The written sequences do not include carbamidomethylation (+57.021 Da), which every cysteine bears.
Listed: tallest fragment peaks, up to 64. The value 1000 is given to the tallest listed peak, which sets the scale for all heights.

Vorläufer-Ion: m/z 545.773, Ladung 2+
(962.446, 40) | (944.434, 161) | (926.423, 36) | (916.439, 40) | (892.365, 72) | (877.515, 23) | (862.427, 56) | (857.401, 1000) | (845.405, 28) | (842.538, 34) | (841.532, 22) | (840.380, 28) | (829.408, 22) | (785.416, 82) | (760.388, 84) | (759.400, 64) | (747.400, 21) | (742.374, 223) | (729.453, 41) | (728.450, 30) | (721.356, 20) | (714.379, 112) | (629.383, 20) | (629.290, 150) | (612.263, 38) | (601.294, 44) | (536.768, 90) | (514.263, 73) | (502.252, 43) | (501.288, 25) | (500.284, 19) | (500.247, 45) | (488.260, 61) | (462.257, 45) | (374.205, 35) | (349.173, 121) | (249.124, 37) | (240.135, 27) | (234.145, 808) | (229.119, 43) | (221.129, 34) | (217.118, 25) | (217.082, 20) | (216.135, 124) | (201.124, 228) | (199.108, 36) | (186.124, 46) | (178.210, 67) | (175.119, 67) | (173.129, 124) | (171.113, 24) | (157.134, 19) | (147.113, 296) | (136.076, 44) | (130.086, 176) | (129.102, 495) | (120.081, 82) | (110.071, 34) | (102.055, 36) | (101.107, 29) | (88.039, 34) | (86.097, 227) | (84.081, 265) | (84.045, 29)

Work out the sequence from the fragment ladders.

Given a precursor m/z of 545.773 and a charge of 2+, the neutral mass equals 1089.531 Da.

We read the y series from the C-terminus, starting from water plus a proton (19.018):
y1 147.113: +128.095 = K
y2 234.145: +87.032 = S
y3 349.173: +115.028 = maybe D
y4 462.257: +113.084 = L/I
y6 747.400: +285.143 = possibly E + R, or V + W (order not shown)
y7 862.427: +115.027 = D
MH+ minus the last y ion: 228.11 = possibly D + L/I, or E + V, or M + P (order not shown)

Stepping through the b ions from the N-terminus, beginning from a proton (1.007):
b2 229.119: +228.112 = possibly D + L/I, or E + V, or M + P (order not shown)
b4 500.247: +271.128 = possibly D + R (order not shown)
b5 629.290: +129.043 = E
b6 742.374: +113.084 = L/I
b7 857.401: +115.027 = maybe D
b8 944.434: +87.033 = S
Last b -> MH+ - H2O (whole peptide): 128.09 = K

Across the two ladders, b 500.247 to the complement of y 747.400: 156.10 = R

Reading, N- to C-terminus: {228.112}DREL{115.027}SK (unresolved stretches are given as masses). Leu and Ile weigh the same, so both are written L.

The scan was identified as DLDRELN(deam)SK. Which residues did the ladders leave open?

The gap of 228.112 is DL, calculated 228.111.
The gap of 115.027 is N(deam), calculated 115.027.
Total: 1089.530 Da calculated, 1089.531 Da from the precursor.

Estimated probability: 99%
Matched peaks: 857.401: b7, 234.145: y2, 129.102: y1-H2O, 147.113: y1, 84.081: imm K-NH3, 201.124: a2, 86.097: imm L/I, 742.374: b6, 130.086: y1-NH3, 944.434: b8, 629.290: b5, 216.135: y2-H2O, 349.173: y3, 714.379: a6, 536.768: precursor-H2O^2, 514.263: internal LDRE, 488.260: y8^2, 862.427: y7, 462.257: y4, 500.247: b4, 601.294: a5, 229.119: b2, 916.439: a8, 612.263: b5-NH3, 926.423: b8-H2O, 102.055: imm E, 374.205: y6^2, 88.039: a1, 84.045: imm E-H2O, 101.107: imm K, 845.405: y7-NH3, 840.380: b7-NH3, 217.118: y2-NH3, 829.408: a7, 747.400: y6